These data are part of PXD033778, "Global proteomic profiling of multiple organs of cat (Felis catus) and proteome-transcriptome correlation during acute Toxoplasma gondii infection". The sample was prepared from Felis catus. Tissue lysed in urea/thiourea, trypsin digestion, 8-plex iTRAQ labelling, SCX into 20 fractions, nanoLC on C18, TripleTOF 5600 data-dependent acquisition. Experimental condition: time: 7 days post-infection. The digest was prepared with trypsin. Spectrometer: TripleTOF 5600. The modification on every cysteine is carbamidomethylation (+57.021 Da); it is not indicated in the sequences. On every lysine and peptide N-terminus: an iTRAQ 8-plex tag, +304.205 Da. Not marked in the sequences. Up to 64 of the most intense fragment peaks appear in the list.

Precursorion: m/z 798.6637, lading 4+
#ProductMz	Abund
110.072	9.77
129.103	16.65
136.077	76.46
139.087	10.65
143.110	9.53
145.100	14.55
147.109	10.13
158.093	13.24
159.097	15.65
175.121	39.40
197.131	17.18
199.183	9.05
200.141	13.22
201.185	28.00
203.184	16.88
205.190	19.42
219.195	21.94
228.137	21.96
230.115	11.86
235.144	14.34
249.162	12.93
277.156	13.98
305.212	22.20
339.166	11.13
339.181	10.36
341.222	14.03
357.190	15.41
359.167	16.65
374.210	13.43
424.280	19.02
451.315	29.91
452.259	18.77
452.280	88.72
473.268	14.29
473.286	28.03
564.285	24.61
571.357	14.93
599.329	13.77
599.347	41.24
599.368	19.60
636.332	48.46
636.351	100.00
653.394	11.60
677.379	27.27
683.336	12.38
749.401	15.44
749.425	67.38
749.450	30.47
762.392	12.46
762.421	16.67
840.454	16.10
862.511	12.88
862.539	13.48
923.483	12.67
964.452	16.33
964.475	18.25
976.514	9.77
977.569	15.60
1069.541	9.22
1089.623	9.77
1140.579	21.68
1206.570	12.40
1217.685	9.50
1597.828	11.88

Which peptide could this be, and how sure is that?
FFYSDQNVDSRDPVQLNLLYVQAR [99%]

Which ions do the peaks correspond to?
Y immonium: 136.077
y1-17: 158.093
y1: 175.121
internal LY: 277.156
tag ion: 305.212
y3-17: 357.190
internal DSR: 359.167
y3: 374.210
a1: 424.280
b1: 452.280
y4: 473.286
a2: 571.357
b2: 599.347
y5: 636.351
y6: 749.425
b3: 762.421
y7: 862.511
b5: 964.475
y9: 1089.623
b7: 1206.570
y10: 1217.685

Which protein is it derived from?
Talin 1 (TLN1, A0ABI7X3Y4), residues 197 to 220 (not unique: other genes encoding it, 1).

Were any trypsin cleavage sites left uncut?
n = 1; after R11.

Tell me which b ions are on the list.
b1, b2, b3, b5 and b7.

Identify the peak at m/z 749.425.
For m/z 749.425, the assignment is y6: the last 6 residues (LYVQAR), charge 1+.